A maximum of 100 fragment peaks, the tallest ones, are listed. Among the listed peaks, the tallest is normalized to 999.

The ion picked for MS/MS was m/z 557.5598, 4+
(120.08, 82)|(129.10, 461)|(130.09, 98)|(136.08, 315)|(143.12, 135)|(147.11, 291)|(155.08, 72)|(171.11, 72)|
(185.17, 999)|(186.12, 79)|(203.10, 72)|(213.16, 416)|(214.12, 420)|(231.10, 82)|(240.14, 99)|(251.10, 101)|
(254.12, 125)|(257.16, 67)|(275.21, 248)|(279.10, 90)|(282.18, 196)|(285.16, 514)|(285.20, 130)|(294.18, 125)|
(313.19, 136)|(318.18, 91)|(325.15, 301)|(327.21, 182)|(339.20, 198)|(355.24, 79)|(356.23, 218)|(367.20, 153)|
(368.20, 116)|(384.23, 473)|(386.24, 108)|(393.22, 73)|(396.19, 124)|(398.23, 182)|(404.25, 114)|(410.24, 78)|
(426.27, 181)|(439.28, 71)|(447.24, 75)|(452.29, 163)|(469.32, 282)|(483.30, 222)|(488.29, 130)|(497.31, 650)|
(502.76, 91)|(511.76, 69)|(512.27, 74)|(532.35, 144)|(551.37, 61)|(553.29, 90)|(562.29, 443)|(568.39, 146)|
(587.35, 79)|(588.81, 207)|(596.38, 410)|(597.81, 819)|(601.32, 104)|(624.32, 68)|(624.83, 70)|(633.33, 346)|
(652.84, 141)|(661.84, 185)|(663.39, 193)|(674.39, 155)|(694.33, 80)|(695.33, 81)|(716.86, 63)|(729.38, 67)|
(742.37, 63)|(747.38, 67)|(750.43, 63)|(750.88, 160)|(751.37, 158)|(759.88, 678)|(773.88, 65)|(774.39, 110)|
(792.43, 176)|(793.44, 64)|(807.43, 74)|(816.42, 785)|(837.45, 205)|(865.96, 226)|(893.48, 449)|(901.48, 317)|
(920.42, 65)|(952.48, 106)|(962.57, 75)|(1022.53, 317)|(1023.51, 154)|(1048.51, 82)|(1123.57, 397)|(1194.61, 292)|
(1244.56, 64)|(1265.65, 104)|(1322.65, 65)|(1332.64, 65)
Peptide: IVGGVAVIN(-nh3)VGAATETEMKEKK
Assignment confidence: 0.75
Measured neutral mass: 2226.210 Da
Ion assignments: 147.11 (y1), 275.21 (y2), 404.25 (y3), 532.35 (y4), 663.39 (y5), 792.43 (y6), 893.48 (y7), 447.24 (y7++), 1022.53 (y8), 511.76 (y8++), 1123.57 (y9), 562.29 (y9++), 1194.61 (y10), 597.81 (y10++), 1265.65 (y11), 633.33 (y11++), 661.84 (y12++), 759.88 (y14++), 816.42 (y15++), 865.96 (y16++), 901.48 (y17++), 601.32 (y17+++), 213.16 (b2), 327.21 (b4), 426.27 (b5), 497.31 (b6), 596.38 (b7), 962.57 (b11), 129.10 (y1-H2O), 130.09 (y1-NH3), 386.24 (y3-H2O), 502.76 (y8-H2O++), 553.29 (y9-H2O++), 588.81 (y10-H2O++), 624.32 (y11-H2O++), 652.84 (y12-H2O++), 750.88 (y14-H2O++), 751.37 (y14-NH3++), 807.43 (y15-H2O++), 185.17 (a2), 469.32 (a6), 568.39 (a7), 143.12 (int. VA-CO), 171.11 (int. VA), 203.10 (int. TE-CO), 214.12 (int. VGG), 231.10 (int. TE), 254.12 (int. N(-nh3)VG), 285.16 (int. GGVA), 313.19 (int. VGGV), 325.15 (int. N(-nh3)VGA), 367.20 (int. IN(-nh3)VG), 512.27 (y8++ isotope), 624.83 (y11-H2O++ isotope)

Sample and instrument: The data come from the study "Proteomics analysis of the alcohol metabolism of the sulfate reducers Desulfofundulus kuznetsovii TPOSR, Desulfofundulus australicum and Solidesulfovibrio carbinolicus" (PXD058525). Enzyme: trypsin. Fragmentation was carried out by HCD, with Orbitrap Exploris 480 as the instrument.